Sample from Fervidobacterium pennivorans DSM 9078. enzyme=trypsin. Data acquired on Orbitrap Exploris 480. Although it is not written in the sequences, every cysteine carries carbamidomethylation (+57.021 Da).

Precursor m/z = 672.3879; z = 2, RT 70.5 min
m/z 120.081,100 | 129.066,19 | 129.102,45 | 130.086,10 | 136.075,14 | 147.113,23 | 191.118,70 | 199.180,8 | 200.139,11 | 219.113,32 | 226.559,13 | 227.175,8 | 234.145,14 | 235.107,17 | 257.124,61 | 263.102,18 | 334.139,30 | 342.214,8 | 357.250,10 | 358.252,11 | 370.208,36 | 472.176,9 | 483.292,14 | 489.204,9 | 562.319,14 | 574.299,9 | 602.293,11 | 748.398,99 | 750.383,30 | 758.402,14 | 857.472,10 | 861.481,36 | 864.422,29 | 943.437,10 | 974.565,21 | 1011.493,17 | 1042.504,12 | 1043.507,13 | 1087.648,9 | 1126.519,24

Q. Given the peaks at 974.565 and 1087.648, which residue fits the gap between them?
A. The residue mass of leucine or isoleucine (L/I) is 113.084, which matches the gap of 113.083.

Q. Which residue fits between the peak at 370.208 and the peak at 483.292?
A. The observed gap, 113.084, agrees with the residue mass of leucine or isoleucine (L/I), 113.084.

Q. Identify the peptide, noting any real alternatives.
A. GAQIIIPGGNYLK
How sure: 99%

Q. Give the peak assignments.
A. 147.113 (y1) | 748.398 (y7) | 861.481 (y8) | 974.565 (y9) | 1087.648 (y10) | 129.066 (b2) | 257.124 (b3) | 370.208 (b4) | 483.292 (b5) | 129.102 (y1-H2O) | 130.086 (y1-NH3) | 342.214 (a4) | 602.293 (int PGGNYL) | 136.075 (Y immonium)
Further peaks fit a co-eluting peptide: AFDFNGMTNLSK, 2+, precursor 672.82. Ions: 219.113 (b2) | 234.145 (y2) | 334.139 (b3) | 562.319 (y5) | 750.383 (y7) | 864.422 (y8) | 1011.493 (y9) | 1126.519 (y10)